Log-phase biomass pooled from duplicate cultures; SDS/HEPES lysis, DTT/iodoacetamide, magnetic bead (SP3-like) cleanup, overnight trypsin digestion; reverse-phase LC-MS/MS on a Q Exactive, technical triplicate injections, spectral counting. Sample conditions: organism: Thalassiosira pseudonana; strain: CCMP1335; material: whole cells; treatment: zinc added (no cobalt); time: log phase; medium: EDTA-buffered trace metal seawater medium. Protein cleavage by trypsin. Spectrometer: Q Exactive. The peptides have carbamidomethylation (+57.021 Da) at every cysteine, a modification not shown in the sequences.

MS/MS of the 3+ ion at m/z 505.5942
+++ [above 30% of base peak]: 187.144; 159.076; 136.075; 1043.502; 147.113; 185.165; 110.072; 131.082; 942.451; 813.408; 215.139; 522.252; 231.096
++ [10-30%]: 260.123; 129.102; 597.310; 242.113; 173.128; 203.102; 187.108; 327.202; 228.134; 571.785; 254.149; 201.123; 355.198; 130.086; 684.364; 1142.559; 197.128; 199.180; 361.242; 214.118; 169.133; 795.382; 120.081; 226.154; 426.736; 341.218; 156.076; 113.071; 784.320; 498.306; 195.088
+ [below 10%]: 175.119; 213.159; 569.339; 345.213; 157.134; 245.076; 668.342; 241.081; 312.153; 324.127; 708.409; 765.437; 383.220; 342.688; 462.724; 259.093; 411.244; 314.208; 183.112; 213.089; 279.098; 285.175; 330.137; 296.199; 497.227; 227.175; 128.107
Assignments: 147.113 y1, 361.242 y3, 498.306 y4, 569.339 y5, 285.175 y5^2+, 684.364 y6, 342.688 y6^2+, 813.408 y7, 942.451 y8, 1043.502 y9, 522.252 y9^2+, 1142.559 y10, 571.785 y10^2+, 159.076 b2, 260.123 b3, 129.102 y1-H2O, 130.086 y1-NH3, 462.724 y8-H2O^2+, 242.113 b3-H2O, 355.198 b4-H2O, 131.082 a2, 296.199 internal TIV-H2O, 314.208 internal TIV, 324.127 internal DAH, 110.072 imm H
Best candidate: TGTIVTEEDAHTIK - 99%
Calculated mass: 1513.7624 Da | Precursor error: -1.1 ppm | Explained intensity: 43% | Backbone bonds with an ion: 11 of 13 | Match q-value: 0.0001 | Source protein: Translation factor tu domain 2 (THAPSDRAFT_269148, B8C469)